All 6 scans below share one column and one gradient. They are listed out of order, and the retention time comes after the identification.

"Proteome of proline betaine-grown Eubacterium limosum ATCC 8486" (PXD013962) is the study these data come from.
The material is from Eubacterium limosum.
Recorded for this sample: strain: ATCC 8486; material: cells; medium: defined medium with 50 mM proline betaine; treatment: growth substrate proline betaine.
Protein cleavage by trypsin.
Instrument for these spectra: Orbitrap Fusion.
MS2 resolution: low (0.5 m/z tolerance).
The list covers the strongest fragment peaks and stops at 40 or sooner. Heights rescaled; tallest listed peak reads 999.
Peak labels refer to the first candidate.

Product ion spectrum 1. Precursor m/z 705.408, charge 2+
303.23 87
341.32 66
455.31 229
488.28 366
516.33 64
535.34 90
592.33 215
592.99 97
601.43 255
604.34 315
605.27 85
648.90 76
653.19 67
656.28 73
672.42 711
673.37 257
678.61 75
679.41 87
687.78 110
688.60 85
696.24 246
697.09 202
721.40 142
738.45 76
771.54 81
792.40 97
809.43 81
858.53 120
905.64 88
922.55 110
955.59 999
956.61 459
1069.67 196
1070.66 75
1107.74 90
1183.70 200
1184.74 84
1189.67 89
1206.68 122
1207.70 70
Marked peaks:
- y3 +VGK, 303.23
- y5 +GQ, 488.28
- y6 +L, 601.43
- y7 +A, 672.42
- y8 +V, 771.54
- y9 +S, 858.53
- y10 +P, 955.59
- y11 +N, 1069.67
- y12 +N, 1183.70
- y12^2, 592.33
- y13^2 +L, 648.90
- b3 +LLN, 341.32
- b4 +N, 455.31
- b7 +PSV, 738.45
- b8 +A, 809.43
- b9 +L, 922.55
- b11 +GQ, 1107.74
- b12 +V, 1206.68
- b5-NH3, 535.34
- b7-NH3, 721.40
- b8-NH3, 792.40
- b9-NH3, 905.64
- b12-NH3, 1189.67
- prec-H2O^2, 696.24
- y7 13C, 673.37
- y10 13C, 956.61
- y11 13C, 1070.66
- y12 13C, 1184.74
- b12 13C, 1207.70
Shortlist:
#1 LLNNPSVALGQVGK (confidence 99%)
tR = 27.1 min

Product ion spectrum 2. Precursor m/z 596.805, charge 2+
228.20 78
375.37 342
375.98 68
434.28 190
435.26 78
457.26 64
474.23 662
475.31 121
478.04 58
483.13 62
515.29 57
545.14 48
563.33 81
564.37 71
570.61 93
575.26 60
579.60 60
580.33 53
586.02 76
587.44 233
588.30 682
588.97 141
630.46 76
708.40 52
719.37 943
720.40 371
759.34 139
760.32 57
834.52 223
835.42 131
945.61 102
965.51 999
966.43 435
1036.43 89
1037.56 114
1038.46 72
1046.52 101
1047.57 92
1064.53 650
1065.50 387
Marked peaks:
- y3 +WTK, 434.28
- y4 +E, 563.33
- y6 +GV, 719.37
- y7 +D, 834.52
- y8 +M, 965.51
- y9 +V, 1064.53
- b2 +KV, 228.20
- b4 +MD, 474.23
- b6 +GV, 630.46
- b7 +E, 759.34
- b8 +W, 945.61
- b9 +T, 1046.52
- b4-NH3, 457.26
- prec-H2O^2, 588.30
- b4 13C, 475.31
- y6 13C, 720.40
- b7 13C, 760.32
- y7 13C, 835.42
- y8 13C, 966.43
- y9 13C, 1065.50
Shortlist:
#1 KVMDGVEWTK (confidence 99%)
tR = 22.2 min

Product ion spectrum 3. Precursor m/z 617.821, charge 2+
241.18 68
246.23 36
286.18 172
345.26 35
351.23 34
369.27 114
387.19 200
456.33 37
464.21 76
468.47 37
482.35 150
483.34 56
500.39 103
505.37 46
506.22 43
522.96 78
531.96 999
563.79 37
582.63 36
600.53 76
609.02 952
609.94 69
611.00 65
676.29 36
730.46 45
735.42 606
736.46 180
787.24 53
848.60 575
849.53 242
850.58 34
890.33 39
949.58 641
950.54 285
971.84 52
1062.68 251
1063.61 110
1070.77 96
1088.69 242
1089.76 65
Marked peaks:
- y2 +VK, 246.23
- y3 +V, 345.26
- y4 +C[+57.0215], 505.37
- y6 +DD, 735.42
- y7 +L, 848.60
- y8 +T, 949.58
- y9 +L, 1062.68
- y9^2, 531.96
- b3 +TAL, 286.18
- b4 +T, 387.19
- b5 +L, 500.39
- b7 +DD, 730.46
- b8 +C[+57.0215], 890.33
- b10 +VV, 1088.69
- b4-H2O, 369.27
- b5-H2O, 482.35
- b10-H2O, 1070.77
- prec-H2O^2, 609.02
- b5-H2O 13C, 483.34
- y6 13C, 736.46
- y7 13C, 849.53
- y8 13C, 950.54
- y9 13C, 1063.61
- b10 13C, 1089.76
Shortlist:
#1 TALTLDDC[+57.0215]VVK (confidence 99%)
tR = 26.0 min

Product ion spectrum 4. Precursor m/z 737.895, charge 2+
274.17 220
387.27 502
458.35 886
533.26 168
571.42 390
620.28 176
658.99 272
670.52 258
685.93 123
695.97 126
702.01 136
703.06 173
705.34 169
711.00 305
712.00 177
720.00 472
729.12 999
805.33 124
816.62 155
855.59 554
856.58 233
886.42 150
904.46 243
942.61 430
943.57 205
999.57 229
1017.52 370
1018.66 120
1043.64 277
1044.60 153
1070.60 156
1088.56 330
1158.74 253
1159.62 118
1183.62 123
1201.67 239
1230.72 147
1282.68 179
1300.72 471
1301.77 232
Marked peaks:
- y2 +VR, 274.17
- y3 +L, 387.27
- y4 +A, 458.35
- y5 +L, 571.42
- y6 +V, 670.52
- y8 +GQ, 855.59
- y9 +S, 942.61
- y10 +T, 1043.64
- y11 +D, 1158.74
- y13^2 +SA, 658.99
- b6, 533.26
- b7 +S, 620.28
- b9 +GQ, 805.33
- b10 +V, 904.46
- b11 +L, 1017.52
- b12 +A, 1088.56
- b13 +L, 1201.67
- b14 +V, 1300.72
- b10-H2O, 886.42
- b11-H2O, 999.57
- b12-H2O, 1070.60
- b13-H2O, 1183.62
- b14-H2O, 1282.68
- prec-H2O^2, 729.12
- y8 13C, 856.58
- y9 13C, 943.57
- b11 13C, 1018.66
- y10 13C, 1044.60
- y11 13C, 1159.62
- b14 13C, 1301.77
Shortlist:
#1 SASADTSGQVLALVR (confidence 99%)
tR = 28.3 min

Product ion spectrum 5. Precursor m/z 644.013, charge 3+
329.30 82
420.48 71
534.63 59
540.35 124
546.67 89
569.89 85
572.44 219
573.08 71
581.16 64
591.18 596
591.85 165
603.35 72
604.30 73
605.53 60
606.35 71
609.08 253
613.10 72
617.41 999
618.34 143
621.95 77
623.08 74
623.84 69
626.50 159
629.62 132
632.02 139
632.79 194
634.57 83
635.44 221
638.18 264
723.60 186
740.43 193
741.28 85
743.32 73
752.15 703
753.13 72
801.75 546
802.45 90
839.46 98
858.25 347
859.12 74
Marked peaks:
- y4, 540.35
- y6 +SL, 740.43
- y7 +V, 839.46
- y7^2, 420.48
- y10^2 +LEV, 591.18
- y12^2 +HQ, 723.60
- y13^2 +G, 752.15
- y14^2 +V, 801.75
- y15^2 +L, 858.25
- y15^3, 572.44
- b3 +NTL, 329.30
- b10^2, 546.67
- y5-H2O, 635.44
- b6-H2O, 604.30
- prec-H2O^3, 638.18
- y6 13C, 741.28
Shortlist:
#1 NTLVGHQLEVVSLNHNR (confidence 99%)
tR = 24.3 min

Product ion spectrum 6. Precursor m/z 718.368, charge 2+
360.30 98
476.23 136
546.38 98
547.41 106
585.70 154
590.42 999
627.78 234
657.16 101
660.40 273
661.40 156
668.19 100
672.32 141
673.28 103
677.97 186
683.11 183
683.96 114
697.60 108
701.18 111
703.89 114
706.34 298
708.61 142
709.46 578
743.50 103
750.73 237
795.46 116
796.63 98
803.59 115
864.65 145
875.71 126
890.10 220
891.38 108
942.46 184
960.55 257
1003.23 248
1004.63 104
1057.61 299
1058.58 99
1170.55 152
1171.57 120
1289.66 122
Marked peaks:
- y4, 476.23
- y5 +A, 547.41
- y6 +I, 660.40
- y12^2, 683.11
- b5, 546.38
- b9, 960.55
- b12 +EAE, 1289.66
- b9-H2O, 942.46
- prec-H2O^2, 709.46
- y6 13C, 661.40
Shortlist:
#1 ADFVLTEIAEAEK (confidence 99%)
tR = 34.5 min